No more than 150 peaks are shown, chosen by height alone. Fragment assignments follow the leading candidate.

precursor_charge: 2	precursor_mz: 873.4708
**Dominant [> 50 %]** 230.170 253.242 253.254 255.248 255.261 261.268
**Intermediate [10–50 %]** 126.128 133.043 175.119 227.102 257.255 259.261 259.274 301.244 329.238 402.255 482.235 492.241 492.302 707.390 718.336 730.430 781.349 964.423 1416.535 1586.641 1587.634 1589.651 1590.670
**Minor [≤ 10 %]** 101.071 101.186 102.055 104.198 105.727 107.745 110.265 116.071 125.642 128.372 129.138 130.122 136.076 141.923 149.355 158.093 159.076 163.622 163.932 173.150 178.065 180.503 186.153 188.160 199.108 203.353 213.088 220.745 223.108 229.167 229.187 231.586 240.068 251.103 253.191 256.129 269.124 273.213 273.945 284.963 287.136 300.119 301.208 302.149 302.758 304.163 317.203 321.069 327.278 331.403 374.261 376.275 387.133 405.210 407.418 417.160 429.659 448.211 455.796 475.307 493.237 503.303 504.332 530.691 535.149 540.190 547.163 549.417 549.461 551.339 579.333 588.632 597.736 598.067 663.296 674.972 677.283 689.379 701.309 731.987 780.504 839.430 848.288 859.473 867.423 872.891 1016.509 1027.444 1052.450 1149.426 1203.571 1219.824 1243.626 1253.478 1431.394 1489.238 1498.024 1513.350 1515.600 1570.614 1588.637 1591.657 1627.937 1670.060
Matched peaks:
230.170: tag ion
126.128: reporter ion
730.430: y_4
402.255: b_2
129.138: reporter ion
376.275: y_1
503.303: b_3
1243.626: y_9
273.213: a_1
301.208: b_1
859.473: y_5
374.261: a_2
1016.509: b_8
504.332: y_2
475.307: a_3
101.071: imm(Q)
102.055: imm(E)
First choice: (+229.16)-ATTPASEEPEQK(+229.16)
Match probability: 0.90
Other candidates: n/a
Modified residues: a TMT 6/10/11-plex tag on the N-terminus and a TMT 6/10/11-plex tag on K12
Theoretical neutral mass: 1744.9249 Da
Share of listed intensity explained: 19%
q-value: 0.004
Species: Mytilus galloprovincialis
Observed mass: 1744.927 Da
Residues the ladder does not order: P4-E7, P9-E10
Likely co-fragmented peptide: (+229.16)-VYSQC(+57.02)C(+57.02)PESTER [z=2] - y_1 175.119, y_2 304.163, y_3 405.210, y_4 492.241, b_2 492.302, b_3 579.333, b_4 707.390, y_6 718.336, b_5 867.423

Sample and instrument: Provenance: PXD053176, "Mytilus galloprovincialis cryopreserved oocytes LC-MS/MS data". The sample derives from Mytilus galloprovincialis. The proteins had been digested by trypsin. Measurements were performed with LTQ Orbitrap Elite as the instrument.